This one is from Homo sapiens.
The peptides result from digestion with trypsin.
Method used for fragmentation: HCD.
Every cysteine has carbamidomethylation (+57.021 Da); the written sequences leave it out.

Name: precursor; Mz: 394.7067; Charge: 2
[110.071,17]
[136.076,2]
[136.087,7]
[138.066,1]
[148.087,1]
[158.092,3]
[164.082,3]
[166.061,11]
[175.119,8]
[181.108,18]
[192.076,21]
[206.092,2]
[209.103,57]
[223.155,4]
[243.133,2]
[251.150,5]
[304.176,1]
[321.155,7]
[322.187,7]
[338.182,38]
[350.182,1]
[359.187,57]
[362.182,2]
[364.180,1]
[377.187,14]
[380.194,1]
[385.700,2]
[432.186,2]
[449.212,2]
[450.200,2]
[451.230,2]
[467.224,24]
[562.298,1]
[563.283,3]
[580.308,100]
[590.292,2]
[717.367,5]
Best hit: AHLEYR
Conf.: confident, 99%
Modifications: none | Elemental formula: C35H53N11O10 | Error: +1.5 ppm | Backbone bonds with an ion: 5 of 5 | Measured neutral mass: 787.399 Da | Order taken from the database: none
Labelled peaks: y1 at 175.12, y2 at 338.18, y3 at 467.22, y4 at 580.31, y5 at 717.37, y5^2+ at 359.19, b2 at 209.10, b3 at 322.19, b4 at 451.23, y1-NH3 at 158.09, y2-NH3 at 321.16, y3-H2O at 449.21, y3-NH3 at 450.20, y4-H2O at 562.30, y4-NH3 at 563.28, y5-H2O^2+ at 350.18, b3-H2O at 304.18, a2 at 181.11, p-H2O^2+ at 385.70, int. HL-CO at 223.16, int. LE at 243.13, int. HL at 251.15, int. HLE-H2O at 362.18, int. HLE at 380.19, imm(H) at 110.07, imm(Y) at 136.08